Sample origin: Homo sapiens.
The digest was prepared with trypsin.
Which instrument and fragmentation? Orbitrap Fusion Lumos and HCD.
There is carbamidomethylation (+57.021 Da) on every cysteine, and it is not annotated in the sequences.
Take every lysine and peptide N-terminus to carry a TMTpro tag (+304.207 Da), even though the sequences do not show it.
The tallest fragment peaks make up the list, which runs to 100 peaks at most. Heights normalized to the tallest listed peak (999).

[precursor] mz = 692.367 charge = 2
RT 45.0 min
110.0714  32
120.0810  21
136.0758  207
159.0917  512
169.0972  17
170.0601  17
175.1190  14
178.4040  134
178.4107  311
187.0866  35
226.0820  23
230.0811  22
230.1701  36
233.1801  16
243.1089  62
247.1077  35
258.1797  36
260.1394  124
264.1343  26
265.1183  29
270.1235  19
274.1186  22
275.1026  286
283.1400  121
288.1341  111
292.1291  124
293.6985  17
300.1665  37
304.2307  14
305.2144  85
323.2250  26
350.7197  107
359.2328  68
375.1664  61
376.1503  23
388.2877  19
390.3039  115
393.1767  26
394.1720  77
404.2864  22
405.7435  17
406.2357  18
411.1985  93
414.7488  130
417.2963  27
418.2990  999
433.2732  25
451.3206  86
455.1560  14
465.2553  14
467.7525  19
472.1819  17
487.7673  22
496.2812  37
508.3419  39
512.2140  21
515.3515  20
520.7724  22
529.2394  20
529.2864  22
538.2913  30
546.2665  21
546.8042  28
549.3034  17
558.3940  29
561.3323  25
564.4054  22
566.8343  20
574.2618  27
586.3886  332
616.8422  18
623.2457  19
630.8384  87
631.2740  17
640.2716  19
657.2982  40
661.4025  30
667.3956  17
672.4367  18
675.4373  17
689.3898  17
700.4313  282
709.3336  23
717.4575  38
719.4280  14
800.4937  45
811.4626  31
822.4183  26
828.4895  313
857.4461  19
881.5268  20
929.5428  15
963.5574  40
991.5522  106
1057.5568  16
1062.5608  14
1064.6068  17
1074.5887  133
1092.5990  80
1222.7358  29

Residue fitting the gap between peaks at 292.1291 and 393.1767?
Observed difference: 101.0476. Matching residue: threonine (T). Residue mass: 101.0477.

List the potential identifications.
LPANQYTWS [confident, 99%]

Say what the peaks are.
b1+ = 418.2990, imm W = 159.0917, b3+ = 586.3886, b5+ = 828.4895, b4+ = 700.4313, imm Y = 136.0758, b7-H2O+ = 1074.5887, internal-TW-CO = 260.1394, y2+ = 292.1291, internal-PAN = 283.1400, a1+ = 390.3039, internal-TW = 288.1341, b6+ = 991.5522, internal-PANQ = 411.1985, intact tag = 305.2144, b7+ = 1092.5990, internal-NQ = 243.1089, y3-H2O+ = 375.1664, a5+ = 800.4937, a6+ = 963.5574, internal-YT-H2O = 247.1077, b5-NH3+ = 811.4626, internal-YT = 265.1183, a3+ = 558.3940, internal-PANQY = 574.2618, y3+ = 393.1767, y2-H2O+ = 274.1186, b2+ = 515.3515, internal-TW-H2O = 270.1235, a4+ = 672.4367, internal-PA = 169.0972, a7+ = 1064.6068

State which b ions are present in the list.
b1, b2, b3, b4, b5, b6 and b7.

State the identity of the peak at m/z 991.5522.
The identity of the m/z 991.5522 peak is b6+: the first 6 residues (LPANQY), charge 1+.

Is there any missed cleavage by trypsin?
Missed sites: 0.

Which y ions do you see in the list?
y2 and y3.